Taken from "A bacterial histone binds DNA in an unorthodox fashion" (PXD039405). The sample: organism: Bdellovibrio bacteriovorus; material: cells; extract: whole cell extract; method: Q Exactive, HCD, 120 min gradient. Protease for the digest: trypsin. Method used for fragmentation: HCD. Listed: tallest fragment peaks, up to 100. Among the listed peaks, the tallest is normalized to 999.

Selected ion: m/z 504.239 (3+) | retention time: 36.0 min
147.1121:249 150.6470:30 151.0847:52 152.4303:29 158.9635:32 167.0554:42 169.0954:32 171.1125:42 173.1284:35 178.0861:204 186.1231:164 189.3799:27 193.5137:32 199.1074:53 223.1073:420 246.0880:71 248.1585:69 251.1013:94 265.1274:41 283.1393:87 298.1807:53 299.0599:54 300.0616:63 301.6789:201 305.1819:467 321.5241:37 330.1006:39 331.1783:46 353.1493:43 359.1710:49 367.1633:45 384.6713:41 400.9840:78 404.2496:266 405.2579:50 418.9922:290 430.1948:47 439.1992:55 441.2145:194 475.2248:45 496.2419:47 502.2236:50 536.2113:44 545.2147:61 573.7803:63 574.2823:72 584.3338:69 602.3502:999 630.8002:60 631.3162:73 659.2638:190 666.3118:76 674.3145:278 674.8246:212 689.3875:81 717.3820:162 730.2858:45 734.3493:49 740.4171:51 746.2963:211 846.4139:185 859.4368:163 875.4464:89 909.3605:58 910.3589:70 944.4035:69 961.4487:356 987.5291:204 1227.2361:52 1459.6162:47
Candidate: YSNGKN[Deamidated]EDPTVGTK
Estimated probability: 95%
Elemental formula: C63H99N17O26
Share of listed intensity explained: 54%
Bonds covered: 11 of 13
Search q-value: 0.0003
Order not fixed by the main ion series: G4-K5, P9-T10
Fragment ions:
147.1121: y1
171.1125: internal PT-CO
186.1231: internal GK
199.1074: internal PT
223.1073: a2
248.1585: y2
251.1013: b2
301.6789: y6^2
305.1819: y3
404.2496: y4
430.1948: internal GKN[Deamidated]E
573.7803: y11^2
574.2823: y11^2 iso1
584.3338: y6-H2O
602.3502: y6
630.8002: y12^2
674.3145: y13^2
717.3820: y7
846.4139: y8
909.3605: b8
944.4035: y9-NH3
961.4487: y9